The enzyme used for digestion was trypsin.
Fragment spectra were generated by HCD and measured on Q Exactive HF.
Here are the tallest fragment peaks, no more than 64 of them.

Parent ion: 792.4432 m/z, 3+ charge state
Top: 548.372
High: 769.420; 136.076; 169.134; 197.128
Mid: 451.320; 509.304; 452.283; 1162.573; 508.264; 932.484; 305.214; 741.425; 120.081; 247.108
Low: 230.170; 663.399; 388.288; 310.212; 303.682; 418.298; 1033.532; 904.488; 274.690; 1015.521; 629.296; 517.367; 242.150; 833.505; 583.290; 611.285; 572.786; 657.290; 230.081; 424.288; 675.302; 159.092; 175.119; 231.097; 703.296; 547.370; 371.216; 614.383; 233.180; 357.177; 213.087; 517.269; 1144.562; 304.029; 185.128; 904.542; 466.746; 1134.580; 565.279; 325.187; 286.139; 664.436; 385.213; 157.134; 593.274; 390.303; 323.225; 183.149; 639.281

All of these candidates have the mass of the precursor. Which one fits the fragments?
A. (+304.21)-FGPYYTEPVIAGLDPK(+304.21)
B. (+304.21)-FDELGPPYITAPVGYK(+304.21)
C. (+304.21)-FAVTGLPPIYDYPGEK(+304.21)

The answer is (+304.21)-FGPYYTEPVIAGLDPK(+304.21), option A. For the b and y ions, the match counts are 12 for A, 3 for B and 2 for C.

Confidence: confident, 99%
Peak identities: [(548.372, "y_2"), (769.420, "b_4"), (136.076, "imm(Y)"), (169.134, "internal-PV-CO"), (197.128, "internal-PV"), (451.320, "y_1"), (509.304, "b_2"), (452.283, "b_1"), (1162.573, "b_7"), (932.484, "b_5"), (305.214, "cleaved tag"), (741.425, "a_4"), (120.081, "imm(F)"), (663.399, "y_3"), (310.212, "internal-PVI"), (1033.532, "b_6"), (904.488, "a_5"), (274.690, "y_2^2+"), (1015.521, "b_6-H2O"), (242.150, "internal-IAG"), (833.505, "y_5"), (424.288, "a_1"), (231.097, "internal-TE"), (357.177, "internal-AGLD"), (213.087, "internal-DP"), (1144.562, "b_7-H2O"), (185.128, "internal-IA"), (904.542, "y_6"), (1134.580, "a_7"), (286.139, "internal-GLD"), (157.134, "internal-IA-CO")]